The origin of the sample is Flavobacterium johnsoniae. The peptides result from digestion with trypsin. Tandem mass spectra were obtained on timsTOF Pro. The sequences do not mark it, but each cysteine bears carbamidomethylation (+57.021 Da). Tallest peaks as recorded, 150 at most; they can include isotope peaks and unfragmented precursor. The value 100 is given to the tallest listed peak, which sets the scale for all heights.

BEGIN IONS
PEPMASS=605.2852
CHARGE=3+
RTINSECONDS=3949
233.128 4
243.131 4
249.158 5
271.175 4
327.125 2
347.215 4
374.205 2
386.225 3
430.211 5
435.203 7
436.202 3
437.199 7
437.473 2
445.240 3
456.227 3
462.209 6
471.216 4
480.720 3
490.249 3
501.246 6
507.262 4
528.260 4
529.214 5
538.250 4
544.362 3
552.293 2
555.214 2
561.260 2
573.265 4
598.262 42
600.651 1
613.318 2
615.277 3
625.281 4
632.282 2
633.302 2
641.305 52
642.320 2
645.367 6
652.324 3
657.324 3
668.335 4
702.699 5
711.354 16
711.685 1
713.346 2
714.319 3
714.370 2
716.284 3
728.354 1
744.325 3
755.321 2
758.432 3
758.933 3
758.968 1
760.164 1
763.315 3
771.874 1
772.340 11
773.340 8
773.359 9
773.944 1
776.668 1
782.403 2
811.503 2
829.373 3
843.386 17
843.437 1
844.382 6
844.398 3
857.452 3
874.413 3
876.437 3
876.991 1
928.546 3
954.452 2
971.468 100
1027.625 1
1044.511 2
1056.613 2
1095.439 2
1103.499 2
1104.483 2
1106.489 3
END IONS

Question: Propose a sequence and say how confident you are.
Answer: KWDPNMAPYIYMER
Reliability: almost certain

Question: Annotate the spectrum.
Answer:
ion	m/z
internal-PYI	374.205
b(3)	430.211
y(3)	435.203
b(8)-NH3++	462.209
y(4)	598.262
b(5)	641.305
y(5)	711.354
b(6)-NH3	755.321
b(6)	772.340
b(6) iso1	773.340
b(7)	843.386
b(7) iso1	844.382
y(6)	874.413
y(7)-NH3	954.452
y(7)	971.468
b(9)	1103.499

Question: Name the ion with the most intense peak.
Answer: The peak at m/z 971.468 is y(7): the last 7 residues (PYIYMER), charge 1+.

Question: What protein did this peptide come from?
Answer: Small ribosomal subunit protein uS2 (rpsB, A5FJG9), residues 23 to 36.

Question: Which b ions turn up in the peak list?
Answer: b3, b5, b6, b7 and b9.

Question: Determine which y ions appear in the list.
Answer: y3, y4, y5, y6 and y7.